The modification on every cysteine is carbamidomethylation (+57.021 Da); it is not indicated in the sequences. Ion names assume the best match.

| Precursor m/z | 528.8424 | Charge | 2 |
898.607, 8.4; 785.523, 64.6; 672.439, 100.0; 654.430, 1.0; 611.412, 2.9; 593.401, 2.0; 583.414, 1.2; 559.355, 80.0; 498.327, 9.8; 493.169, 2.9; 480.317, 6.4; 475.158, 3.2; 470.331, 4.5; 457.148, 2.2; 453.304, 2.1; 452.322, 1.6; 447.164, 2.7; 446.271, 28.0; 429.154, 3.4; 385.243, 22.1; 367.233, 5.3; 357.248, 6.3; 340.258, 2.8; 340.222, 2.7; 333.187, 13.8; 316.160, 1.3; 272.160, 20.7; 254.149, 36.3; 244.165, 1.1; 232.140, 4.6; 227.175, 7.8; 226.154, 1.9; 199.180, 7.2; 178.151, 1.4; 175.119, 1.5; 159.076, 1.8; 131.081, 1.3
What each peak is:
- 175.12: y(1)
- 232.14: y(2)
- 333.19: y(3)
- 446.27: y(4)
- 559.36: y(5)
- 672.44: y(6)
- 785.52: y(7)
- 898.61: y(8)
- 159.08: b(2)
- 272.16: b(3)
- 385.24: b(4)
- 498.33: b(5)
- 611.41: b(6)
- 316.16: y(3)-NH3
- 654.43: y(6)-H2O
- 254.15: b(3)-H2O
- 367.23: b(4)-H2O
- 480.32: b(5)-H2O
- 593.40: b(6)-H2O
- 131.08: a(2)
- 244.17: a(3)
- 357.25: a(4)
- 470.33: a(5)
- 583.41: a(6)
- 199.18: int(IL-CO)
- 227.18: int(IL)
- 340.26: int(ILI)
Proposed peptide: GTILIILTGR [99%]
Chemical formula: C48H89N13O13 | Calculated monoisotopic mass: 1055.6703 Da | Precursor error: -0.0 ppm | Share of listed intensity explained: 95% | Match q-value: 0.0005

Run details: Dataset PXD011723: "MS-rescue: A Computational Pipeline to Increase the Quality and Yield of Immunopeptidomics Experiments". Sample organism: Homo sapiens. Sample conditions: strain: Jurkat; material: cells; health: T-cell acute lymphoblastic leukemia; treatment: lysis with sodium deoxycholate; dose: 0.25% (w/v); extract: HLA class I immunoprecipitation (W6/32); fraction: pooled odd fractions. No protease digestion was performed before the peptides were measured. Instrument | Orbitrap Fusion Lumos.